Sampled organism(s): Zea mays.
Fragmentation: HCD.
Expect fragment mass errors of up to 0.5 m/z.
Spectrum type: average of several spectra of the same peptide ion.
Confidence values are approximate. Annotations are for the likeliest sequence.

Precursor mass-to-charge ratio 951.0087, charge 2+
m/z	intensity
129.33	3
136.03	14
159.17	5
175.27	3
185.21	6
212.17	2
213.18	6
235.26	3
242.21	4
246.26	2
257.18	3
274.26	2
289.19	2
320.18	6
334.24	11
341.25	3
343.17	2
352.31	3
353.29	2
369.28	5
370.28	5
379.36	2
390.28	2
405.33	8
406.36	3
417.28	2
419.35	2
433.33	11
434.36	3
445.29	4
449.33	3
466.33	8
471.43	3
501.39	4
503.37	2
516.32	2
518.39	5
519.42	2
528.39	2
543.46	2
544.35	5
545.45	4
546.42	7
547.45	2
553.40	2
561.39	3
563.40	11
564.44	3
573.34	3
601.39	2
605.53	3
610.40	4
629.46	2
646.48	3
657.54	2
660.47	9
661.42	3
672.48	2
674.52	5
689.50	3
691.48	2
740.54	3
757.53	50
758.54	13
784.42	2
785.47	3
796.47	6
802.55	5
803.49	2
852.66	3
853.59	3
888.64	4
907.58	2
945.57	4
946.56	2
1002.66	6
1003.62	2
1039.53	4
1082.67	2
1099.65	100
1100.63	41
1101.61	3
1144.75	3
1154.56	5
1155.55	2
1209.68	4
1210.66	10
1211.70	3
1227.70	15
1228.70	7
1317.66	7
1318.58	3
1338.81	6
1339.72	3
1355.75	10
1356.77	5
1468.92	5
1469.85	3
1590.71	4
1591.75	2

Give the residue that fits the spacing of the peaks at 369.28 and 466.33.
With a residue mass of 97.05, proline (P) matches the gap of 97.05.

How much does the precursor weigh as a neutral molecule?
1900.003 Da, the result of (m/z minus 1.00728) times 2.

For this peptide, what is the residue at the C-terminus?
Arginine [R].

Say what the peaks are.
136.03,Imm-Y
175.27,y1+
334.24,b3+
352.31,y3-NH3+
369.28,y3+
405.33,a4+
433.33,b4+
434.36,b4+ iso1
449.33,y4-NH3+
466.33,y4+
518.39,a5+
528.39,b5-H2O+
563.40,y5+
564.44,y5+ iso1
646.48,a6+
657.54,b6-NH3+
660.47,y6+
661.42,y6+ iso1
674.52,b6+
740.54,y7-NH3+
757.53,y7+
758.54,y7+ iso1
785.47,b7-NH3+
802.55,b7+
803.49,b7+ iso1
888.64,y8+
945.57,y9+
946.56,y9+ iso1
1002.66,y10+
1003.62,y10+ iso1
1082.67,y11-NH3+
1099.65,y11+
1100.63,y11+ iso1
1144.75,b11+
1209.68,y12-H2O+
1210.66,y12-NH3+
1211.70,y12-NH3+ iso1
1227.70,y12+
1228.70,y12+ iso1
1338.81,b13+
1339.72,b13+ iso1
1355.75,y13+
1356.77,y13+ iso1
1468.92,y14+
1469.85,y14+ iso1

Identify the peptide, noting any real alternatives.
LGYVLQQPGGMPPPPPPR (prob. 99%)

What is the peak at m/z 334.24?
m/z: 334.24 | Ion: b3+ | Description: the first 3 residues (LGY), charge 1+

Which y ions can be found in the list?
y1, y3, y4, y5, y6, y7, y8, y9, y10, y11, y12, y13 and y14.

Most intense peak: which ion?
m/z 1099.65 is due to y11+, that is, the last 11 residues (PGGMPPPPPPR), charge 1+.